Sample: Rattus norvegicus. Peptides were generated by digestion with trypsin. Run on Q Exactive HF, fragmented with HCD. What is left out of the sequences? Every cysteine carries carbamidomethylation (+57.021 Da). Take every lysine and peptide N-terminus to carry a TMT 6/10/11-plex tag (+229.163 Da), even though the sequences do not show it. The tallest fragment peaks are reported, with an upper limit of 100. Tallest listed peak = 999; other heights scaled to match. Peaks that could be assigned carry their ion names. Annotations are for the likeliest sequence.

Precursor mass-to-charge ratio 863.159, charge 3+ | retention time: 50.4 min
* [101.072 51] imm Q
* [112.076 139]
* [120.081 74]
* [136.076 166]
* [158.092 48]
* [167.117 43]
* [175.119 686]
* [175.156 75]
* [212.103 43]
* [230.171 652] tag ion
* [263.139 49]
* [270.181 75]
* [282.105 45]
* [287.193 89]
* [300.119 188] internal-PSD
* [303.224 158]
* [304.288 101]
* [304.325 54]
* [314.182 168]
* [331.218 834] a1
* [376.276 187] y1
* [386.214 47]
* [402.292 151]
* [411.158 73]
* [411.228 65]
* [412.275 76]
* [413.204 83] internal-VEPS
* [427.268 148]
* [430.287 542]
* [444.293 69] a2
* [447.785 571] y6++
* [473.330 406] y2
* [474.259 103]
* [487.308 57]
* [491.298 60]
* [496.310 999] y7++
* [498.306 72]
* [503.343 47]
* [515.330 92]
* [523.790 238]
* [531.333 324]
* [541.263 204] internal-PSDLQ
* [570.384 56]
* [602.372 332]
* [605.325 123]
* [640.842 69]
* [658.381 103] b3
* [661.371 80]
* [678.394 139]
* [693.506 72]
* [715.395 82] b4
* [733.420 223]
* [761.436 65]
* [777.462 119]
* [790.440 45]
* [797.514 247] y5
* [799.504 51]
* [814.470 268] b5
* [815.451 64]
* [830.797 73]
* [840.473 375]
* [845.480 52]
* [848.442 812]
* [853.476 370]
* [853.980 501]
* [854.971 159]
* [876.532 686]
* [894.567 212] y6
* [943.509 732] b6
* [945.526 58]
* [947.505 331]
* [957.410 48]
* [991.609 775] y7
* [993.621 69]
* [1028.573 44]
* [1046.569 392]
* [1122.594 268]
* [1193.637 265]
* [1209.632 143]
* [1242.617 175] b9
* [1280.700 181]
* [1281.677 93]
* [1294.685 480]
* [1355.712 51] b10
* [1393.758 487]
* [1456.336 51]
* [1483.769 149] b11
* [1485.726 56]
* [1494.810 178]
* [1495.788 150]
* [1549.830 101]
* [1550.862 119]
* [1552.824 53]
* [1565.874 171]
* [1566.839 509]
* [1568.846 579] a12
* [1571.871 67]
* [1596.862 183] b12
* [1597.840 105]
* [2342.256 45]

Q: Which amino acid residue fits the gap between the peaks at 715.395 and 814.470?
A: Observed difference: 99.075. Matching residue: valine (V). Residue mass: 99.068.

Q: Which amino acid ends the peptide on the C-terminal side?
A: Lysine, i.e. K.

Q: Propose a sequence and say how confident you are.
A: EIWGVEPSDLQIPPPNLPK
Certainty: 99%

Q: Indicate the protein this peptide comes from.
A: Alpha-1,4 glucan phosphorylase (Pygb, A0A8I6G9W3), residues 824 to 842.

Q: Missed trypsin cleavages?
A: No missed sites.

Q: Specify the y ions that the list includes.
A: y1, y2, y5, y6 and y7.